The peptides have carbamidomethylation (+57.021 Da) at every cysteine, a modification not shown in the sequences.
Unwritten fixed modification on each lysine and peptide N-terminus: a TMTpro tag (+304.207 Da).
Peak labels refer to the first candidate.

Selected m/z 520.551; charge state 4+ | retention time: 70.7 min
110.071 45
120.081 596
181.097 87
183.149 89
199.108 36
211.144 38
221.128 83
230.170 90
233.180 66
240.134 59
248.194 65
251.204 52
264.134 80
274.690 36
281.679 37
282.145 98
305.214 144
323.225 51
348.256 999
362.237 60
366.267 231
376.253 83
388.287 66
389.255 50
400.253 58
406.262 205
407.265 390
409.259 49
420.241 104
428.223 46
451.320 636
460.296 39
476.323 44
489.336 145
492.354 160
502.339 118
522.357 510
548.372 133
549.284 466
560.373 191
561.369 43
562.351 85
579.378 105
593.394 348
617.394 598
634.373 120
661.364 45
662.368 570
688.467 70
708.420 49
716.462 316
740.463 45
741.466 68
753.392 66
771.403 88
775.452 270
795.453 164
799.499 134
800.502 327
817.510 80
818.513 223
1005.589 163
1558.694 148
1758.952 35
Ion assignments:
  451.32 y1
  579.38 y2
  708.42 y3
  795.45 y4
  1005.59 y6
  420.24 b1
  549.28 b2
  662.37 b3
  775.45 b4
  561.37 y2-H2O
  562.35 y2-NH3
  281.68 y2-NH3^2
  634.37 a3
  305.21 tag ion
Proposed peptides:
1. DEILPTTPISEQK | 0.99
Molecular formula: C80[13C]14H157N17[15N]4O30 | Theoretical neutral mass: 2078.1756 Da | Explained intensity: 28% | Bonds covered: 9 of 12 | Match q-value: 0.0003

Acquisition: Source organism: Rattus norvegicus. The sample: material: hippocampus; time: aged (70 weeks old at start); tmt mix: ethanol gavage and water gavage rats; fraction: 21. Proteolysis: trypsin. Measurements were performed with Q Exactive HF as the instrument.